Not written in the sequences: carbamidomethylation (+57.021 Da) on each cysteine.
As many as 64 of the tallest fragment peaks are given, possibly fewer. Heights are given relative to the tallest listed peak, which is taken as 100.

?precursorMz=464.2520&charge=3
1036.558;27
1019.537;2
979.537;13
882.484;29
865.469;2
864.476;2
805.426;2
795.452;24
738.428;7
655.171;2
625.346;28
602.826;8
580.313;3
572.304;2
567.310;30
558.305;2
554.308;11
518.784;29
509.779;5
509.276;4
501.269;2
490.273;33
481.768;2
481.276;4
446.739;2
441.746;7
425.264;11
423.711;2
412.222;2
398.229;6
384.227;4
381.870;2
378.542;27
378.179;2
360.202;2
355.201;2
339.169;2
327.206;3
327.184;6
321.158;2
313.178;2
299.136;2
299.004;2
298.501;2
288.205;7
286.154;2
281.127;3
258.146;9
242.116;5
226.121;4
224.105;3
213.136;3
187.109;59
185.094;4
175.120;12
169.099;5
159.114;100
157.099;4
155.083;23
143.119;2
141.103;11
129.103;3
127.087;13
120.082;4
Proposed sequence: SVAPGPSGLAEHLR (prob. 99%)
PTMs: none
Theoretical neutral mass: 1389.7365 Da
Explained intensity: 90%
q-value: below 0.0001
Protein: Coatomer subunit alpha (LOC113495443, A0A7E5VNQ1)
Taxon: Trichoplusia ni
Peak labels: y1 = 175.120, y2 = 288.205, y3 = 425.264, y3++ = 213.136, y4 = 554.308, y5 = 625.346, y5++ = 313.178, y6 = 738.428, y7 = 795.452, y7++ = 398.229, y8 = 882.484, y8++ = 441.746, y9 = 979.537, y9++ = 490.273, y10 = 1036.558, y10++ = 518.784, y11++ = 567.310, y11+++ = 378.542, y12++ = 602.826, b2 = 187.109, b3 = 258.146, b4 = 355.201, b5 = 412.222, b6 = 509.276, y8-H2O = 864.476, y10-NH3 = 1019.537, y10-H2O++ = 509.779, y11-H2O++ = 558.305, b2-H2O = 169.099, a2 = 159.114, a4 = 327.206, a5 = 384.227, a6 = 481.276, PG-CO internal = 127.087, PG internal = 155.083, PS-CO internal = 157.099, PS internal = 185.094, GPS-H2O internal = 224.105, APG internal = 226.121, GPS internal = 242.116, GPSG internal = 299.136, PGPS internal = 339.169

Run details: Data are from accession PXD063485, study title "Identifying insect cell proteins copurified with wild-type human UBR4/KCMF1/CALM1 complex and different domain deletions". The biological source of the sample is Trichoplusia ni. Experimental condition: strain: High Five cells; material: purified recombinant human UBR4/KCMF1/CALM1 complex with copurified insect proteins; extract: HisTrap affinity and size-exclusion purification. Peptides were generated by digestion with trypsin. MS/MS on Orbitrap Exploris 480, fragmentation by HCD.